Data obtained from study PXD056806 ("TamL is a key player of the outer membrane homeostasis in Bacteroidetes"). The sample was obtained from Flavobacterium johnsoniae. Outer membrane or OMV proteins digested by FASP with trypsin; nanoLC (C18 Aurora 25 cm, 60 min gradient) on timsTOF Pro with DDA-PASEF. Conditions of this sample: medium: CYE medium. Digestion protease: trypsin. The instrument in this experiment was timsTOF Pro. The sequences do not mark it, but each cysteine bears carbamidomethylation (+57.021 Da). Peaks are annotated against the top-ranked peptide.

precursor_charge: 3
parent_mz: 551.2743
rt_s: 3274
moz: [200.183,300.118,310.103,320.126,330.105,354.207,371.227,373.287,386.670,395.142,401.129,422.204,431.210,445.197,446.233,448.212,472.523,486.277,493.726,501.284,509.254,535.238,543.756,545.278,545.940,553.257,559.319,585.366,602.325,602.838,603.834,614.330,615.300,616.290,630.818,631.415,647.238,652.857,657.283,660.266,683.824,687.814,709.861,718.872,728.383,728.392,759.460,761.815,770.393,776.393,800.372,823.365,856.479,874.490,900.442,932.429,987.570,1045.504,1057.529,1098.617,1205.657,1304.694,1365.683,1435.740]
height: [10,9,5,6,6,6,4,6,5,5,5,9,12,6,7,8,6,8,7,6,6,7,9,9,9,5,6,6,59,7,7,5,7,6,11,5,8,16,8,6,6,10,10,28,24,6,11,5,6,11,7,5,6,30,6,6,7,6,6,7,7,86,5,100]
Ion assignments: 373.287 is y_3; 759.460 is y_6; 874.490 is y_7; 987.570 is y_8; 602.325 is y_10++; 1304.694 is y_11; 652.857 is y_11++; 1435.740 is y_12; 371.227 is y_6-H2O++; 856.479 is y_7-H2O; 1098.617 is y_9-H2O; 709.861 is y_12-NH3++; 647.238 is b_6-H2O; 687.814 is b_12-H2O++; 320.126 is a_3; 545.278 is precursor-H2O+++; 445.197 is int(SELD)
Plausible peptides:
* TDMTSELDEKELLK | almost certain, 99%
Calculated monoisotopic mass: 1650.8022 Da
Mass error: -0.7 ppm
Intensity explained: 52%